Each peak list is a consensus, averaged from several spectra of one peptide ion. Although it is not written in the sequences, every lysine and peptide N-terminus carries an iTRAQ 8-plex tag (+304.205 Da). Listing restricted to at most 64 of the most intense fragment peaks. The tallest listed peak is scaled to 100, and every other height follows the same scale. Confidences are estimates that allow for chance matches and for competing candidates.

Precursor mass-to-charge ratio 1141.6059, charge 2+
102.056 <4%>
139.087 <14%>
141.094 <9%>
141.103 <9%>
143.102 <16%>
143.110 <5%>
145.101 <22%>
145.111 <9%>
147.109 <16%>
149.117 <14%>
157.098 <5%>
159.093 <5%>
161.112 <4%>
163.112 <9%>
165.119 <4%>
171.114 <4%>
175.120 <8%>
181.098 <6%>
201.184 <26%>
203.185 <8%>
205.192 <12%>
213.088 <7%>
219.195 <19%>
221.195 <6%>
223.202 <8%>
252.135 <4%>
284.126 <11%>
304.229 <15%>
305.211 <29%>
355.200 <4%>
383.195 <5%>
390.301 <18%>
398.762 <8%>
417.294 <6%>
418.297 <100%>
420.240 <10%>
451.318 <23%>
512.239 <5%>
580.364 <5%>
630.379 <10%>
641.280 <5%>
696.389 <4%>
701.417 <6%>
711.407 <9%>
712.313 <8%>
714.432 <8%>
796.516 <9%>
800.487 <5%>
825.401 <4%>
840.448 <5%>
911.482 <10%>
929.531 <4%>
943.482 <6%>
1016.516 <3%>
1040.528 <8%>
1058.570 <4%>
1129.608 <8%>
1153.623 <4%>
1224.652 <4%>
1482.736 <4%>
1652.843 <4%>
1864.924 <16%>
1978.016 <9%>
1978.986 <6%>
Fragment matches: {"y1 +K": 451.32, "y2 +E": 580.36, "y3 +M": 711.41, "y4 +E": 840.45, "y5 +A": 911.48, "y6 +E": 1040.53, "y7 +I": 1153.62, "y8 +A": 1224.65, "y10 +EE": 1482.74, "y12 +AV": 1652.84, "y14 +PD": 1864.92, "b1 +L": 418.30, "b3 +PD": 630.38, "b4 +A": 701.42, "b5 +V": 800.49, "b6 +E": 929.53, "b7 +E": 1058.57, "b8 +A": 1129.61, "a1": 390.30, "int. PDA": 284.13, "int. PDAV": 383.20, "int. PDAVE": 512.24, "int. PDAVEE": 641.28, "E immonium": 102.06, "cleaved tag": 305.21}
Proposed peptide: LPDAVEEAIEAEMEK
Assignment confidence: 0.99
Modifications: only the fixed ones; Theoretical neutral mass: 2281.1973 Da; Explained intensity: 47%; Bonds covered: 13 of 14; Protein's organism: Escherichia coli; Residues whose order the peaks leave open: P2-D3

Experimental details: Material from Escherichia coli was analysed. The fragments were produced by HCD.